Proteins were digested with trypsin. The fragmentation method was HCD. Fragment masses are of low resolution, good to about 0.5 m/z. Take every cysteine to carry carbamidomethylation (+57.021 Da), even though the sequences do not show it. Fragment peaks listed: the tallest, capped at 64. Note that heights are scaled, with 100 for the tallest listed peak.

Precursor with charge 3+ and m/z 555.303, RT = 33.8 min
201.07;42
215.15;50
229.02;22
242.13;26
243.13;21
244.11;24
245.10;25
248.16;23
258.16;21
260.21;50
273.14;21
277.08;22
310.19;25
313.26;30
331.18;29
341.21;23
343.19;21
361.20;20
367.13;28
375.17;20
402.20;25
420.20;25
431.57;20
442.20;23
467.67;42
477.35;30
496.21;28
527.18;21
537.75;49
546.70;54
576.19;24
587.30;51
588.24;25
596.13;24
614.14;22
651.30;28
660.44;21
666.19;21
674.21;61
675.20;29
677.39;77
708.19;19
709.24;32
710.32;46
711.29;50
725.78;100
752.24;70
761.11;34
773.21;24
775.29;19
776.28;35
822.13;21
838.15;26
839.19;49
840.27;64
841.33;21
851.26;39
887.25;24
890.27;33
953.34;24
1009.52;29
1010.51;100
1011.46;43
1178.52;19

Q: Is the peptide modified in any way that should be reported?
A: No modification to report.

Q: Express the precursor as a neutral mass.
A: 1662.887 Da, where the mass equals 3 times (m/z − 1.00728).

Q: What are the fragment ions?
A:
725.78 → y13²⁺
674.21 → y6
587.30 → y5
215.15 → b2
260.21 → y2
675.20 → y6 13C
496.21 → b9²⁺
242.13 → y2-H2O
588.24 → y5 13C
244.11 → b5²⁺
341.21 → b4-H2O
343.19 → y3-H2O
361.20 → y3

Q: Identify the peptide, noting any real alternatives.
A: TLSGKFEQVSPETLK
Confidence: almost certain, 99%

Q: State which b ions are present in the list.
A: b2, b5 and b9.

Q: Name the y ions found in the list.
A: y2, y3, y5, y6 and y13.